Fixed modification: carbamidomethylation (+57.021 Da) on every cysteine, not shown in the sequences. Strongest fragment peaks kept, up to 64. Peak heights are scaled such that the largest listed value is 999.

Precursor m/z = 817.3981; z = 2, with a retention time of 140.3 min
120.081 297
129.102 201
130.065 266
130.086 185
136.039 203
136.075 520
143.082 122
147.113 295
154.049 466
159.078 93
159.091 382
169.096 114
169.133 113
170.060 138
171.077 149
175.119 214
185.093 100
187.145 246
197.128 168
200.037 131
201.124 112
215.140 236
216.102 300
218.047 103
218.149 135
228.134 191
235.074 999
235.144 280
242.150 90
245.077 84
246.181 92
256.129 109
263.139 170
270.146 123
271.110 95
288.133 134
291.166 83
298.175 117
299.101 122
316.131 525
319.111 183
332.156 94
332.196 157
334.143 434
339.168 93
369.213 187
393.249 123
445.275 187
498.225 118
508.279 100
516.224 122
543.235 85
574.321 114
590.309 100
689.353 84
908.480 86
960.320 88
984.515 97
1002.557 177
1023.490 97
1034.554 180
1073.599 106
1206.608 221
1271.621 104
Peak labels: {"147.113": "y(1)+ +K", "218.149": "y(2)+ +A", "332.196": "y(3)+ +N", "445.275": "y(4)+ +L", "574.321": "y(5)+ +E", "689.353": "y(6)+ +D", "316.131": "b(2)+ +WE", "129.102": "y(1)-H2O+", "130.086": "y(1)-NH3+", "201.124": "y(2)-NH3+", "288.133": "a(2)+", "159.091": "imm W"}
Best match: WELNVMTADELNAK (0.99)
Elemental formula: C71H112N18O24S
Monoisotopic mass: 1632.7818 Da
Explained intensity: 21%
Cleavages seen: 7 of 13
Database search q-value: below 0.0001
Source protein: Transcription termination/antitermination protein NusA (nusA, B4F2B8)
Species: Proteus mirabilis
Observed mass: 1632.782 Da
Order not shown by the fragments: W1-E2, L3-A8
Likely co-fragmented peptide: SM[Oxidation]VYLDGTELDFVK [z=2] - b(2)+ 235.074, y(2)+ 246.181, b(3)+ 334.143, y(3)+ 393.249, y(4)+ 508.279, y(8)+ 908.480

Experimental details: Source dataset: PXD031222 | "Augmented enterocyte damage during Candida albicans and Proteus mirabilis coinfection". The study covers Candida albicans and Proteus mirabilis HI4320. Recorded for this sample: strain: HI4320; medium: KBM cell culture medium; treatment: none (unconditioned medium); time: 5 h. Digested with trypsin. MS/MS acquired on Q Exactive HF.